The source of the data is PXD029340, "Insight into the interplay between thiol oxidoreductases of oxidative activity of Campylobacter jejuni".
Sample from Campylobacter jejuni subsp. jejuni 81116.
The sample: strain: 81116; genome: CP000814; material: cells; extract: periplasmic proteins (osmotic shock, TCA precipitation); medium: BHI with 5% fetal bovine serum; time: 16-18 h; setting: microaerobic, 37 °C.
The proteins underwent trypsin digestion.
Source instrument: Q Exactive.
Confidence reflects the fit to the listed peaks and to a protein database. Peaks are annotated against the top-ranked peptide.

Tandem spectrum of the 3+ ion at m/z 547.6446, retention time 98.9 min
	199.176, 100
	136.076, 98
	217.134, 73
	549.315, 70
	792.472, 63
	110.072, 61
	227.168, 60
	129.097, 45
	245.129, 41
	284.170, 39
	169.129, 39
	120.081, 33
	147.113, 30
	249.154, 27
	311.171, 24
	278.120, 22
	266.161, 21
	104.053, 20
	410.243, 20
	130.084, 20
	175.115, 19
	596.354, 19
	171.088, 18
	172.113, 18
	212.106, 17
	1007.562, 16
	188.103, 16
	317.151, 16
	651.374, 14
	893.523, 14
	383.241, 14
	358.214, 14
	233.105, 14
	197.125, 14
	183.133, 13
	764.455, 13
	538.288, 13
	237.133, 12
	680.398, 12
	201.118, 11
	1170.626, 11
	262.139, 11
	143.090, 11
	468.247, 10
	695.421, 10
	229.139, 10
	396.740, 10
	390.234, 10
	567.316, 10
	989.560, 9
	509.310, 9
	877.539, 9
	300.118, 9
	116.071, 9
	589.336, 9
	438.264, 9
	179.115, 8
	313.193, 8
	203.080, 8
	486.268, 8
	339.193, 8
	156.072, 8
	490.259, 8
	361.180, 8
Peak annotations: 104.053 is imm(M), 110.072 is imm(H), 130.084 is y1-NH3, 136.076 is imm(Y), 147.113 is y1, 266.161 is y2-H2O, 284.170 is y2, 311.171 is int. PVN, 358.214 is b3, 383.241 is y3, 396.740 is y7++, 410.243 is int. PVNV, 509.310 is int. PVNVV, 596.354 is y5, 695.421 is y6, 792.472 is y7, 893.523 is y8, 989.560 is y9-H2O, 1007.562 is y9, 1170.626 is y10
Leading candidate: LLMLYNTPVNVVHK 98%
Calculated monoisotopic mass: 1639.9120 Da | Explained intensity: 37% | Cleavages seen: 10 of 13 | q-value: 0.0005 | Residues whose order the peaks leave open: L1-M3, N10-V11